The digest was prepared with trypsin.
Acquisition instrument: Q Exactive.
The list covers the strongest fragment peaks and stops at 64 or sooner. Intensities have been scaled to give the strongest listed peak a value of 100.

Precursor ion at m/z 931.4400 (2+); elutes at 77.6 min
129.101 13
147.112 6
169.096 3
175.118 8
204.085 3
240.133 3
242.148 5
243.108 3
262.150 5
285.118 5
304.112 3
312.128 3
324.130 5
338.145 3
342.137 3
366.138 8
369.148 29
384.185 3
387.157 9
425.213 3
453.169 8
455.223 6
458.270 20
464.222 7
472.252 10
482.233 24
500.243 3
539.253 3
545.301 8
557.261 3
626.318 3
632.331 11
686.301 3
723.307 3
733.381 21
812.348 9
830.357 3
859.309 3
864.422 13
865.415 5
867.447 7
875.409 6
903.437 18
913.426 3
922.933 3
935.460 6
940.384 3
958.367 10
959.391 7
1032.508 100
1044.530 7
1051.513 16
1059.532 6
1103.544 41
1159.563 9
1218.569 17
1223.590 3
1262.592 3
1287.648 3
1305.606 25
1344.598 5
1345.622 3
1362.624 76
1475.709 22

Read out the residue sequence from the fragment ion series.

The precursor has m/z 931.4400 and charge 2+, which gives a neutral mass of 1860.865 Da.

Reading from the C-terminal end, the y series starts at water plus a proton (19.018):
y1 175.118: +156.100 = R
y2 262.150: +87.032 = S
y4 458.270: +196.120 = a gap (could be P + V, in either order)
y5 545.301: +87.031 = S
y6 632.331: +87.030 = S
y7 733.381: +101.050 = T
y8 864.422: +131.041 = M
y9 935.460: +71.038 = A
y10 1032.508: +97.048 = P
y11 1103.544: +71.036 = A
y12 1218.569: +115.025 = D
y13 1305.606: +87.037 = S
y14 1362.624: +57.018 = G
y15 1475.709: +113.085 = L/I
Subtracting the last y ion from MH+: 386.16 = an unresolved gap

b ladder (N-terminus first), start = proton (1.007):
b(n) 387.157: +386.150 = an unresolved gap
b(n) 500.243: +113.086 = L/I
b(n) 557.261: +57.018 = G
b(n) 830.357: +273.096 = a gap (could be S + W, in either order)

Reading, N- to C-terminus: [gap 386.150]LGSDAPAMTSS[gap 196.120]SR (unresolved stretches are given as masses). Read L as L or I.

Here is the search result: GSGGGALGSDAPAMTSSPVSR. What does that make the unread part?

386.150 Da is GSGGGA, whose residues add up to 386.155.
196.120 Da is PV, whose residues add up to 196.121.
Calculated mass 1860.864 Da; observed 1860.865 Da.

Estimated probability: 99%
Fragment assignments: 1032.508 y10 | 1362.624 y14 | 1103.544 y11 | 369.148 b6-H2O | 1305.606 y13 | 482.233 b7-H2O | 1475.709 y15 | 733.381 y7 | 458.270 y4 | 1218.569 y12 | 864.422 y8 | 632.331 y6 | 472.252 a7 | 812.348 b11-H2O | 387.157 b6 | 545.301 y5 | 175.118 y1 | 935.460 y9 | 262.150 y2 | 242.148 GAL internal | 1344.598 y14-H2O | 500.243 b7 | 169.096 AP internal | 243.108 GGGA internal | 539.253 b8-H2O | 557.261 b8 | 240.133 APA internal | 830.357 b11